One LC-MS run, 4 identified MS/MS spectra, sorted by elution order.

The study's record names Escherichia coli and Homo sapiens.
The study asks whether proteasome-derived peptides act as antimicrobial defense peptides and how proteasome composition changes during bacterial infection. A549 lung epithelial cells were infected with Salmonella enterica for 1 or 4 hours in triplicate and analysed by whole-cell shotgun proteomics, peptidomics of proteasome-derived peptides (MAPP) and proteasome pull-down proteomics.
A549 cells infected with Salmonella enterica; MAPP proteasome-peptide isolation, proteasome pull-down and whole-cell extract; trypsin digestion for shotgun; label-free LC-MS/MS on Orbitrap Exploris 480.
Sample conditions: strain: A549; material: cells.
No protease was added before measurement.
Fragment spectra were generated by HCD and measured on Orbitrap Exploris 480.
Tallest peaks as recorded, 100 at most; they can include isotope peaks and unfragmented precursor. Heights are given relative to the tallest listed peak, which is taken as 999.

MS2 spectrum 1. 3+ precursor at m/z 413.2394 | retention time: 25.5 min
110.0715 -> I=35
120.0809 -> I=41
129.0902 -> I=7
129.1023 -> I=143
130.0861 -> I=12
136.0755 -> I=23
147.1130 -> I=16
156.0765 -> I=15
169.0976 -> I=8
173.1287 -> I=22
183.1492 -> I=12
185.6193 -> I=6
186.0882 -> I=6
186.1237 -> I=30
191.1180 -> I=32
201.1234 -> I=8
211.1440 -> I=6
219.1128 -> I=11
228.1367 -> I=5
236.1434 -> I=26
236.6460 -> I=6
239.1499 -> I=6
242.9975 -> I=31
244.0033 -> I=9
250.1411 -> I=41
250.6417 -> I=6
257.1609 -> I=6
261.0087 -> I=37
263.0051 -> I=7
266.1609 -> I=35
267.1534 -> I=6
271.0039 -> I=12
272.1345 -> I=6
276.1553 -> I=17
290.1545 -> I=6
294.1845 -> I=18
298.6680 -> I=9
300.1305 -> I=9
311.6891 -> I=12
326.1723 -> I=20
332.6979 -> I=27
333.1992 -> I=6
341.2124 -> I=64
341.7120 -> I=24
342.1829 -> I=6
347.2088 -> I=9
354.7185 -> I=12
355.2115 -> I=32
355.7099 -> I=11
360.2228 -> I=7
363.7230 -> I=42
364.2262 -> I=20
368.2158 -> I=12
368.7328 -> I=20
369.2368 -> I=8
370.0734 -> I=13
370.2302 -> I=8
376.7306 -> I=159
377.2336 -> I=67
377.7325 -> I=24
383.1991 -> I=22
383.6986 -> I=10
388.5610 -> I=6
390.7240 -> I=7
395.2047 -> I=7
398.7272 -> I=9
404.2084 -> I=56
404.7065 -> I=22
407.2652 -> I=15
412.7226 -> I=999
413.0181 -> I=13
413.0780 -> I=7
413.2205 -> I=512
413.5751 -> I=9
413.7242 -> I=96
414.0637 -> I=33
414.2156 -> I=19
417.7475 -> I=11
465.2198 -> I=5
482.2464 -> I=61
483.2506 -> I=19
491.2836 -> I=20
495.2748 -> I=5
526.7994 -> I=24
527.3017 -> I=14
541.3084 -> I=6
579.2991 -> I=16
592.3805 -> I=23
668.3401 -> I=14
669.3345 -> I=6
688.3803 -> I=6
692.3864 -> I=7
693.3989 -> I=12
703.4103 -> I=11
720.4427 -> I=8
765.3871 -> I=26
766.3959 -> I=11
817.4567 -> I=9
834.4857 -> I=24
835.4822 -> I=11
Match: GKAFNQGKIFK
Probability: 99%
Matched intensity: 13%
Identified fragments: b(3)-H2O++ 120.08, y(1)-H2O+ 129.10, y(1)-NH3+ 130.09, y(1)+ 147.11, b(2)-NH3+ 169.10, b(2)+ 186.12, b(3)-H2O+ 239.15, b(3)+ 257.16, y(2)+ 294.18, y(3)+ 407.27, y(7)++ 417.75, y(8)++ 491.28, y(9)++ 526.80, y(9)++ isotope 527.30, y(5)+ 592.38, y(6)-NH3+ 703.41, y(6)+ 720.44, y(7)-NH3+ 817.46, y(7)+ 834.49, y(7)+ isotope 835.48

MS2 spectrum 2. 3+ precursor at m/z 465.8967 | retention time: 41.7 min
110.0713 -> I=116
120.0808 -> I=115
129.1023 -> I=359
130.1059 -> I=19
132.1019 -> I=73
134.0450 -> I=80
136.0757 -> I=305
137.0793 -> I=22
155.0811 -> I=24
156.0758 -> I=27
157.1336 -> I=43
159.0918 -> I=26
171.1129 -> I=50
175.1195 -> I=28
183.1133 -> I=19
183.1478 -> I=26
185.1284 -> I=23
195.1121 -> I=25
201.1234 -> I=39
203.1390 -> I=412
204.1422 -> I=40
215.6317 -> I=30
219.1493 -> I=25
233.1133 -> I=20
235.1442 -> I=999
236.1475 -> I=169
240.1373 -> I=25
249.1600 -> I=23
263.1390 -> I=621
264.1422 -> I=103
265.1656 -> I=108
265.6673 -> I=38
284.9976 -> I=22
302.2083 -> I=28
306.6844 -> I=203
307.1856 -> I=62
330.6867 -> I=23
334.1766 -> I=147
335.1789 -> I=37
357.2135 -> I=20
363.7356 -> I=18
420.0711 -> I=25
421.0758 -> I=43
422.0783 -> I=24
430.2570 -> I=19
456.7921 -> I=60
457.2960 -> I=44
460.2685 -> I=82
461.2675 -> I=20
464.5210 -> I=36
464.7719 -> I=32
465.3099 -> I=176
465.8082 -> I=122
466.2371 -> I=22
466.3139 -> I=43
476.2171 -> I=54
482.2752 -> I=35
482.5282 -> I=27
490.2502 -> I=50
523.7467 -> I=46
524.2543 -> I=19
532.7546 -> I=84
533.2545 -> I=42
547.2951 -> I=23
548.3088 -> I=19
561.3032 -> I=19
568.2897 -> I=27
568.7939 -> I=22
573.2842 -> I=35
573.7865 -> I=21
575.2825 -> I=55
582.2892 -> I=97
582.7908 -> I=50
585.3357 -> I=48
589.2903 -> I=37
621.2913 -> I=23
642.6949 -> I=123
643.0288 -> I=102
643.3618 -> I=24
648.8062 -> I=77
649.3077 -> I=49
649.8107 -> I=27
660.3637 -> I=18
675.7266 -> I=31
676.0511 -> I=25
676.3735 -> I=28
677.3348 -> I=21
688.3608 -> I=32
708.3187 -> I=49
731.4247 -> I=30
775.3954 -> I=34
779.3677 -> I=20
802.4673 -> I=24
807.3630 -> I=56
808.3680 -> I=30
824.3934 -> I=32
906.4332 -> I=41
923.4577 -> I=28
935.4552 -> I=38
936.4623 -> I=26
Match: VFRGPMSMKEVD
Probability: 90%
Matched intensity: 13%
Identified fragments: immonium F 120.08, y(1)+ 134.05, a(2)+ 219.15, y(2)+ 233.11, b(4)+ 460.27, b(4)+ isotope 461.27, y(4)+ 490.25, b(10)-H2O++ 573.28, b(10)-H2O++ isotope 573.79, b(10)++ 582.29, b(10)++ isotope 582.79, y(5)+ 621.29, y(11)++ 648.81, y(11)++ isotope 649.31, y(11)++ 2nd isotope 649.81, a(6)+ 660.36, b(6)+ 688.36, y(6)+ 708.32, b(7)+ 775.40, b(8)+ 906.43

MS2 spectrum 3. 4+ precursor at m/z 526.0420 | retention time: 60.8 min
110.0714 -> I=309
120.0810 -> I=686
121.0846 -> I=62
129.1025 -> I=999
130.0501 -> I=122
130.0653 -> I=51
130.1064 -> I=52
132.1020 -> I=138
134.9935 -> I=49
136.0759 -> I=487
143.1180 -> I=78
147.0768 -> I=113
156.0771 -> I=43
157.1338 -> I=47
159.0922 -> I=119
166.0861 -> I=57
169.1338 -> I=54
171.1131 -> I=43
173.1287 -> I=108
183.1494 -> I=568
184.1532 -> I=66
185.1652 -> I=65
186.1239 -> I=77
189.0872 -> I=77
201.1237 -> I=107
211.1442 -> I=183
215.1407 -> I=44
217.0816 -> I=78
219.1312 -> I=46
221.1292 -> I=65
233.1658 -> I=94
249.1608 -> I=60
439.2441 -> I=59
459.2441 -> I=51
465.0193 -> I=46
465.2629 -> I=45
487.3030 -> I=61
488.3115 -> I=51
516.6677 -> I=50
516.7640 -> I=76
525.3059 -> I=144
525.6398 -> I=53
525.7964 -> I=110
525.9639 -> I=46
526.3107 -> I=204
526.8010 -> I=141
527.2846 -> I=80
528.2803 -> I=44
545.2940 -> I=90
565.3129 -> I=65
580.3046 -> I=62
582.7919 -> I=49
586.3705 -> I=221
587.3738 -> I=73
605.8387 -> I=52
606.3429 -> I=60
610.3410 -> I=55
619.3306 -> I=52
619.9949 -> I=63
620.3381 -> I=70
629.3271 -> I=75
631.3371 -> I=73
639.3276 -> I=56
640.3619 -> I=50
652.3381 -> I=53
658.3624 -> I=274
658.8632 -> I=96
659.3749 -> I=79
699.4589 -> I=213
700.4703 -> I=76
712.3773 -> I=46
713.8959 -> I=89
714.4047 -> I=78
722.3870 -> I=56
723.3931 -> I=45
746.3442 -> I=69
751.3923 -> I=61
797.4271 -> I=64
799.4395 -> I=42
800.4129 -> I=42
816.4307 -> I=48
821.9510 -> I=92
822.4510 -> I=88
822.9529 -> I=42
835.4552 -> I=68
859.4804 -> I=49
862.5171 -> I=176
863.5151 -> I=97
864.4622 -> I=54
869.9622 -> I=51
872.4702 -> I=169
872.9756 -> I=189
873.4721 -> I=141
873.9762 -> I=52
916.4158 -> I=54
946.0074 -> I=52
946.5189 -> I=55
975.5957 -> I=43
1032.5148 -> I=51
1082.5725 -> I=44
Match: PIFTSEHGEKLYLVRALQ
Probability: 99%
Matched intensity: 41%
Identified fragments: immonium H 110.07, immonium F 120.08, immonium F isotope 121.08, y(1)-NH3+ 130.05, immonium Y 136.08, y(1)+ 147.08, a(2)+ 183.15, a(2)+ isotope 184.15, b(2)+ 211.14, y(4)+ 487.30, b(5)-H2O+ 528.28, y(5)+ 586.37, y(5)+ isotope 587.37, y(6)+ 699.46, y(14)++ 821.95, y(14)++ isotope 822.45, y(14)++ 2nd isotope 822.95, y(7)+ 862.52, y(7)+ isotope 863.52, y(15)++ 872.47, y(15)++ isotope 872.98, y(15)++ 2nd isotope 873.47, y(15)++ 3rd isotope 873.98, y(16)++ 946.01, y(8)+ 975.60

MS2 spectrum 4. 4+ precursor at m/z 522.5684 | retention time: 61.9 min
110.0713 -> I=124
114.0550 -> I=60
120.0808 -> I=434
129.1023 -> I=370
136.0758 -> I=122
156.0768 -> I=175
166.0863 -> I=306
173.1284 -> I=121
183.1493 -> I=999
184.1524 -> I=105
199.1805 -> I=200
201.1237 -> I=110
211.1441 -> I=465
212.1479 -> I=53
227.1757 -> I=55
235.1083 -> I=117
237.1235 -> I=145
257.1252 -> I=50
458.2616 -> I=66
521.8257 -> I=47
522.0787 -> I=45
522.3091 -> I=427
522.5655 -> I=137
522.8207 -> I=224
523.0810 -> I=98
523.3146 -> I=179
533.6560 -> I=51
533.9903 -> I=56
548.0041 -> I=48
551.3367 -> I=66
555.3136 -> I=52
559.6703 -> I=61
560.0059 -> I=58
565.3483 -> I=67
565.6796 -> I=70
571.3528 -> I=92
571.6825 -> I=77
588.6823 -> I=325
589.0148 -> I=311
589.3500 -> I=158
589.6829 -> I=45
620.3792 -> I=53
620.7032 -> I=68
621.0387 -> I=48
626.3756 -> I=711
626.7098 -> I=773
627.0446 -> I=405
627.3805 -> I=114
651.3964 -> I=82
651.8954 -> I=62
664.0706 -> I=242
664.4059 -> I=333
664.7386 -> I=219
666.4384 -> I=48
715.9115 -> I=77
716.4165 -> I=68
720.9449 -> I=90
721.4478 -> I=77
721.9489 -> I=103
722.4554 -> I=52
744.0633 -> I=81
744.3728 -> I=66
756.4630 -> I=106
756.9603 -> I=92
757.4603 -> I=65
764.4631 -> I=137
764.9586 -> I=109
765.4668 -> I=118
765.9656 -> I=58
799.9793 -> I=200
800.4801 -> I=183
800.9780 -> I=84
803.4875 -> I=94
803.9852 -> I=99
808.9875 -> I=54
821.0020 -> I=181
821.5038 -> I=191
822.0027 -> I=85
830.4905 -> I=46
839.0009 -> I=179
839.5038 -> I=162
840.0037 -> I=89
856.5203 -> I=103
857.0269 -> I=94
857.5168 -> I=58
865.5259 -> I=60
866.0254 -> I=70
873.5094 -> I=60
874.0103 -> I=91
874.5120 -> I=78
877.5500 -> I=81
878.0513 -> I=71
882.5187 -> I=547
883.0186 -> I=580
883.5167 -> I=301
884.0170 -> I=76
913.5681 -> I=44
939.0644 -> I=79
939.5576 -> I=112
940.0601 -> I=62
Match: PLLSAYVGRLSARPKLKAF
Probability: 99%
Matched intensity: 66%
Identified fragments: immonium F 120.08, immonium Y 136.08, y(1)+ 166.09, internal-LS-CO 173.13, a(2)+ 183.15, a(2)+ isotope 184.15, internal-LL-CO 199.18, internal-LS 201.12, b(2)+ 211.14, b(2)+ isotope 212.15, internal-LL 227.18, internal-AY 235.11, y(2)+ 237.12, parent++++ 522.57, parent++++ isotope 522.82, y(15)+++ 559.67, y(15)+++ isotope 560.01, y(16)+++ 588.68, y(16)+++ isotope 589.01, y(16)+++ 2nd isotope 589.35, y(16)+++ 3rd isotope 589.68, y(17)+++ 626.38, y(17)+++ isotope 626.71, y(17)+++ 2nd isotope 627.04, y(17)+++ 3rd isotope 627.38, y(18)+++ 664.07, y(18)+++ isotope 664.41, y(18)+++ 2nd isotope 664.74, y(13)++ 721.95, y(13)++ isotope 722.46, y(14)++ 803.49, y(14)++ isotope 803.99, y(15)-NH3++ 830.49, y(15)++ 839.00, y(15)++ isotope 839.50, y(15)++ 2nd isotope 840.00, y(16)-H2O++ 873.51, y(16)-NH3++ 874.01, y(16)-NH3++ isotope 874.51, y(16)++ 882.52, y(16)++ isotope 883.02, y(16)++ 2nd isotope 883.52, y(16)++ 3rd isotope 884.02, y(8)-NH3+ 913.57, y(17)++ 939.06, y(17)++ isotope 939.56, y(17)++ 2nd isotope 940.06